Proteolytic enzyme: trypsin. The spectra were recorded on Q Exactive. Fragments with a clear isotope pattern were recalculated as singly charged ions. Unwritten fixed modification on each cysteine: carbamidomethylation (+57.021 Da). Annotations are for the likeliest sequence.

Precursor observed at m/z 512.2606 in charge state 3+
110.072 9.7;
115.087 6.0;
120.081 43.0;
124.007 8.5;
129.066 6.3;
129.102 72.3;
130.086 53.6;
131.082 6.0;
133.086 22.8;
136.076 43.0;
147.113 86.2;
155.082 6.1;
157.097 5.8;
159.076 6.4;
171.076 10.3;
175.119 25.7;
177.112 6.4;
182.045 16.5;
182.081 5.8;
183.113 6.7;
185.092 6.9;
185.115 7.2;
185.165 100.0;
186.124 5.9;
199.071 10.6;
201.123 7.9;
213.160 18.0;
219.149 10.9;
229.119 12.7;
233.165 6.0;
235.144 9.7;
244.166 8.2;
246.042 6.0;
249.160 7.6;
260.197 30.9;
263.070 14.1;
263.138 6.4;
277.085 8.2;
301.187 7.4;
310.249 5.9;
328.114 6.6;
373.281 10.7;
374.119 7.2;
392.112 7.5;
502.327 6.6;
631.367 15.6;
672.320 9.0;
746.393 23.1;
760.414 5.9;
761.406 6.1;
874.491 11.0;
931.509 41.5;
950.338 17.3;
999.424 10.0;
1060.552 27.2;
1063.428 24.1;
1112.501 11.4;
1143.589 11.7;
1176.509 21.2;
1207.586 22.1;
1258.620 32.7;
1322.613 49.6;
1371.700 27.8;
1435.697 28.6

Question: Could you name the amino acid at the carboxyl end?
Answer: Lysine, written K.

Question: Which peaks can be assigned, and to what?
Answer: 147.113 (y1 +K); 260.197 (y2 +I); 373.281 (y3 +L); 502.327 (y4 +E); 631.367 (y5 +E); 746.393 (y6 +D); 874.491 (y7 +K); 931.509 (y8 +G); 1060.552 (y9 +E); 1207.586 (y10 +M[Oxidation]); 1322.613 (y11 +D); 1435.697 (y12 +L); 213.160 (b2 +VL); 129.102 (y1-H2O); 130.086 (y1-NH3); 1143.589 (y10-CH4SO); 1258.620 (y11-CH4SO); 1371.700 (y12-CH4SO); 185.165 (a2); 186.124 (internal-GK); 201.123 (internal-LD-CO); 229.119 (internal-LD); 263.070 (internal-DM[Oxidation]); 277.085 (internal-M[Oxidation]E); 374.119 (internal-DEE); 392.112 (internal-DM[Oxidation]E)

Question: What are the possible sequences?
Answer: VLDM[Oxidation]EGKDEELIK
Conf.: 99%

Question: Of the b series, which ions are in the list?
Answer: b2.

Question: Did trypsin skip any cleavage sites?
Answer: No cut occurred after K7, so the count is 1.

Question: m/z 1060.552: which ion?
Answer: The peak at m/z 1060.552 is assigned to y9, which represents the last 9 residues (EGKDEELIK), charge 1+.

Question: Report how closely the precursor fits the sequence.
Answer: Compared with the calculated m/z (512.2605), the error amounts to +0.2 ppm.